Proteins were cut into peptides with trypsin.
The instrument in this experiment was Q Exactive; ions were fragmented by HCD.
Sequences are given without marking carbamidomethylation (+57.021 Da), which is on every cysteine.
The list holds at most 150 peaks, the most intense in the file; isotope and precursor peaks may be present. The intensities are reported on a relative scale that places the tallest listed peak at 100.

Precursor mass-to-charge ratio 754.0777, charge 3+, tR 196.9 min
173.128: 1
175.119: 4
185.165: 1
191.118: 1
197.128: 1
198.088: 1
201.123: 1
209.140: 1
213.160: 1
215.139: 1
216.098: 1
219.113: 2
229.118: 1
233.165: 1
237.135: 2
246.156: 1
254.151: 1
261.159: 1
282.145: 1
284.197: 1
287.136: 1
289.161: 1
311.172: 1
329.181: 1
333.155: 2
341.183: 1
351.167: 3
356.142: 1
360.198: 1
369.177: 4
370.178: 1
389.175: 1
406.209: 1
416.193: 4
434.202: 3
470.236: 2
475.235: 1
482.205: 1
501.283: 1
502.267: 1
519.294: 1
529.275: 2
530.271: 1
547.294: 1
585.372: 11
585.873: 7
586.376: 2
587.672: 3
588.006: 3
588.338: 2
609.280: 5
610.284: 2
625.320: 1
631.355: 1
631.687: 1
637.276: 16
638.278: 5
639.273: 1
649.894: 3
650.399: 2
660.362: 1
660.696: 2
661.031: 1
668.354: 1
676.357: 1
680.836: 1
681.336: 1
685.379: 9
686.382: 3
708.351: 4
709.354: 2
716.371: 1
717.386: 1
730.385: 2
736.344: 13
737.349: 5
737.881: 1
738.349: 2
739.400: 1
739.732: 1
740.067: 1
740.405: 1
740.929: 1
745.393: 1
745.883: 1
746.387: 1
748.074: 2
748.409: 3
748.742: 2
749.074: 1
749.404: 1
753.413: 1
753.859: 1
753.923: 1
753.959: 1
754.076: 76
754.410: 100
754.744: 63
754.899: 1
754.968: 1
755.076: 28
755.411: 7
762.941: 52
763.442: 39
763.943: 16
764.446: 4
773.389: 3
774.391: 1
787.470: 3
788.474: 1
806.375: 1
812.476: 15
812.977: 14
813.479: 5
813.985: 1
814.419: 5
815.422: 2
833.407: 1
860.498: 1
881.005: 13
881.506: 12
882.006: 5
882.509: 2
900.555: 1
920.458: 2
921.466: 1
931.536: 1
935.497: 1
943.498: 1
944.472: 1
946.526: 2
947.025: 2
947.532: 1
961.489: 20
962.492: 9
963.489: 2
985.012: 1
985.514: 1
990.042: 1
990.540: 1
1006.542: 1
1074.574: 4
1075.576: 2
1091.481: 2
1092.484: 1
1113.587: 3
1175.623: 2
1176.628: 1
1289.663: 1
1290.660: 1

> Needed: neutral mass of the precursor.
The neutral mass is 2259.211 Da, from (m/z − 1.00728) × 3.

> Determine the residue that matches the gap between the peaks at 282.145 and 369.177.
A gap of 87.032 fits serine (S), residue mass 87.032.

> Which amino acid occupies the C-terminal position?
R, that is, arginine.

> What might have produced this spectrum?
[-17.0265]-QGLSMHVPEELRLPTLTTVR
Est. probability: 99%

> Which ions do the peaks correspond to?
ion	m/z
y1	175.119
y7	787.470
y8	900.555
y10²⁺	585.372
y11²⁺	649.894
y13²⁺	762.941
y14²⁺	812.476
y15²⁺	881.005
y16²⁺	946.526
y17²⁺	990.042
y17³⁺	660.362
b3	282.145
b4	369.177
b6	637.276
b7	736.344
b10	1091.481
b12²⁺	680.836
b17²⁺	943.498
b4-H2O	351.167
b5-H2O	482.205
b18-H2O²⁺	985.012
b18-NH3²⁺	985.514
a3	254.151
a4	341.183
a6	609.280
a7	708.351
p-H2O³⁺	748.074
p³⁺	754.076
int LS-CO	173.128
int VP	197.128
int LS	201.123
int HV-CO	209.140
int TL	215.139
int HV	237.135
int SMH	356.142
b4 isotope	370.178
y10²⁺ isotope	585.873
y10²⁺ 2nd isotope	586.376
a6 isotope	610.284
b6 isotope	638.278
y11²⁺ isotope	650.399
y17³⁺ isotope	660.696
y17³⁺ 2nd isotope	661.031
b12²⁺ isotope	681.336
a7 isotope	709.354
b7 isotope	737.349
b7 2nd isotope	738.349
p-H2O³⁺ isotope	748.409
p-H2O³⁺ 2nd isotope	748.742
p-H2O³⁺ 3rd isotope	749.074
p³⁺ isotope	754.410
p³⁺ 2nd isotope	754.744
p³⁺ 3rd isotope	755.076
y13²⁺ isotope	763.442
y13²⁺ 2nd isotope	763.943
y13²⁺ 3rd isotope	764.446
y7 isotope	788.474
y14²⁺ isotope	812.977
y14²⁺ 2nd isotope	813.479
y14²⁺ 3rd isotope	813.985
y15²⁺ isotope	881.506
y15²⁺ 2nd isotope	882.006
y15²⁺ 3rd isotope	882.509
y16²⁺ isotope	947.025
y16²⁺ 2nd isotope	947.532
y17²⁺ isotope	990.540
b10 isotope	1092.484
Likely interfering peptide: FANTIFEPIWNR (2+), giving b2 219.113, y2 289.161, b3 333.155, b4 434.202, y5 685.379, y6 814.419, b8 920.458, y7 961.489, y8 1074.574, y9 1175.623, y10 1289.663